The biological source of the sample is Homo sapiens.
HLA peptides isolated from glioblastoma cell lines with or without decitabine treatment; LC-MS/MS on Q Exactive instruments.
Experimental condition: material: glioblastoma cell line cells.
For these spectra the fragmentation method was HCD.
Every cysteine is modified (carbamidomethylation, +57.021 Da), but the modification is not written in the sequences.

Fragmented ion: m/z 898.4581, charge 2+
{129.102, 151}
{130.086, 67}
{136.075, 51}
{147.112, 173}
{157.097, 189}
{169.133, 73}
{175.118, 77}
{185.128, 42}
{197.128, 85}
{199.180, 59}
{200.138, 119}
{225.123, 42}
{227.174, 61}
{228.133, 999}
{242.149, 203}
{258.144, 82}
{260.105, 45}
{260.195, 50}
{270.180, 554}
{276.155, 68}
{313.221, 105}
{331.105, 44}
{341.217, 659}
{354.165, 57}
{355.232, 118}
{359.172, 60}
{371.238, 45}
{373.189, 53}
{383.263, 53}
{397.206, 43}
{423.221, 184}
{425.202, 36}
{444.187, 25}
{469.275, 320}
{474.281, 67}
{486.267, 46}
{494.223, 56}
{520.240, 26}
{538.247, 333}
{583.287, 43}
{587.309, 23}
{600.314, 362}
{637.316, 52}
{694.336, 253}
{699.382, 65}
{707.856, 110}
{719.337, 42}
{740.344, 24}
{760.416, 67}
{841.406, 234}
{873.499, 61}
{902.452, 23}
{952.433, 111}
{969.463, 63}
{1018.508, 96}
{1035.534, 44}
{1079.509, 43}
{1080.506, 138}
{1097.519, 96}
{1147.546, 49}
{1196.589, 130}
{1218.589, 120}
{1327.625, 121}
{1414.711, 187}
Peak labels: y1-H2O (129.102), y1-NH3 (130.086), y1 (147.112), internal GV (157.097), internal LL-CO (199.180), a2 (200.138), internal LL (227.174), b2 (228.133), internal LQ (242.149), y2-H2O (258.144), internal QM (260.105), y2 (276.155), a3 (313.221), b3 (341.217), internal LLQ (355.232), internal QMV (359.172), internal LQM (373.189), y3 (423.221), b4 (469.275), y4-H2O (520.240), y4 (538.247), b5-NH3 (583.287), b5 (600.314), y5 (637.316), y6 (694.336), b6 (699.382), y12-H2O^2+ (719.337), y7 (841.406), y8-NH3 (952.433), y8 (969.463), y9-H2O (1079.509), y9 (1097.519), y10 (1196.589), y11 (1327.625)
Rank 1: [+43.0058]-ALLQMVQQFGVDFEK - 90%
Mods: carbamylation on the N-terminus
Molecular formula: C81H126N20O24S
Theoretical neutral mass: 1794.8975 Da
Error: +2.3 ppm
Cleavages seen: 13 of 14